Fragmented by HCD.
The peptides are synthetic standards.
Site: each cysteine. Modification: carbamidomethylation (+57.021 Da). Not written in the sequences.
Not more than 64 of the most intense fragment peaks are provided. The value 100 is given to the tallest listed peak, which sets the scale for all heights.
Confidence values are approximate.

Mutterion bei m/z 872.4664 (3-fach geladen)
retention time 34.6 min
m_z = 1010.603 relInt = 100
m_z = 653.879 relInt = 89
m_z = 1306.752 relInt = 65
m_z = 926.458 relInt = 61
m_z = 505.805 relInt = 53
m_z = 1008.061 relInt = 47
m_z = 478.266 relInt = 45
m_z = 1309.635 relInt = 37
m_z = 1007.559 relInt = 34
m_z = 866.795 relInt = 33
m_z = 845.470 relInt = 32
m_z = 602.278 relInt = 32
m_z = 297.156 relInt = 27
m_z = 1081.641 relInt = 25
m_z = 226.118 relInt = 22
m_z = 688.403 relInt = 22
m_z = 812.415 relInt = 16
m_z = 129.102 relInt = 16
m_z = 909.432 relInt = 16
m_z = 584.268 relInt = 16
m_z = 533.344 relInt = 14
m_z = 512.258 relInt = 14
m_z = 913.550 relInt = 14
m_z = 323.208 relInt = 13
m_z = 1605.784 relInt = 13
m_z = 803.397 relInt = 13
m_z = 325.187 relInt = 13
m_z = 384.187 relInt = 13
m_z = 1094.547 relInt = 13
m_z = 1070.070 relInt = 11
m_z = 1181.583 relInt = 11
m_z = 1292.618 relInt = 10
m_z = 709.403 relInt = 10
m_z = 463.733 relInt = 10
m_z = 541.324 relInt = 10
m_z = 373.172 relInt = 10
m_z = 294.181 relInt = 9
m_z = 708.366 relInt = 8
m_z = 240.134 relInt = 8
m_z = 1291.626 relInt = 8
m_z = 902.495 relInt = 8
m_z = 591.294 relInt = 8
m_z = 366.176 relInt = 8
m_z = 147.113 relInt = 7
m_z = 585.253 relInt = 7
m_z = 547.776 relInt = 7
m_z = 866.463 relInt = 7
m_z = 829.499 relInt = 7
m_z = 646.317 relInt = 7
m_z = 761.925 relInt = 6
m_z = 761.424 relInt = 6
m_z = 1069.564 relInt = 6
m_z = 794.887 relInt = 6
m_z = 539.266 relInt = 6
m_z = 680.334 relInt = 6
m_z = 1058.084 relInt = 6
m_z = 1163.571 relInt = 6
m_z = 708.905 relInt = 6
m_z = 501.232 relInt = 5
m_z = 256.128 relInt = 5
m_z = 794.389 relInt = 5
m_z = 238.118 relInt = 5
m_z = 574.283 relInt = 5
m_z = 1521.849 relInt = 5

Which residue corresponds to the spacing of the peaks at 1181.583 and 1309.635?
Gap 128.052: glutamine (Q), residue mass 128.059.

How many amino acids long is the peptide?
24 residues in total.

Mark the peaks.
147.113  y(1)+
294.181  y(2)+
478.266  y(4)+
688.403  y(6)+
913.550  y(8)+
1010.603  y(9)+
505.805  y(9)++
1081.641  y(10)+
541.324  y(10)++
1306.752  y(12)+
653.879  y(12)++
1521.849  y(14)+
761.424  y(14)++
845.470  y(16)++
902.495  y(17)++
1007.559  y(19)++
1058.084  y(20)++
373.172  b(3)+
501.232  b(4)+
602.278  b(5)+
812.415  b(7)+
926.458  b(8)+
463.733  b(8)++
512.258  b(9)++
1094.547  b(10)+
547.776  b(10)++
1181.583  b(11)+
591.294  b(11)++
1309.635  b(12)+
1605.784  b(15)+
803.397  b(15)++
1069.564  b(20)++
129.102  y(1)-H2O+
708.905  y(13)-H2O++
240.134  b(2)-H2O+
584.268  b(5)-H2O+
585.253  b(5)-NH3+
909.432  b(8)-NH3+
539.266  b(10)-NH3++
1163.571  b(11)-H2O+
1291.626  b(12)-H2O+
1292.618  b(12)-NH3+
646.317  b(12)-H2O++
794.887  b(15)-NH3++
574.283  a(5)+
866.463  parent-H2O+++
866.795  parent-NH3+++
226.118  int. QP
238.118  int. PAS-H2O
256.128  int. PAS
297.156  int. PQA
323.208  int. PPK
325.187  int. PLN
384.187  int. PASQ
533.344  int. PPKPI
761.925  y(14)++ isotope
1008.061  y(19)++ isotope
1070.070  b(20)++ isotope

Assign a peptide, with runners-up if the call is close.
KEDQTPLNPASQPQAPPKPIPSFK (99%)

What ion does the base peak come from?
You are looking at y(9)+ at m/z 1010.603, which corresponds to the last 9 residues (PPKPIPSFK), charge 1+.

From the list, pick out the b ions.
b3, b4, b5, b7, b8, b9, b10, b11, b12, b15 and b20.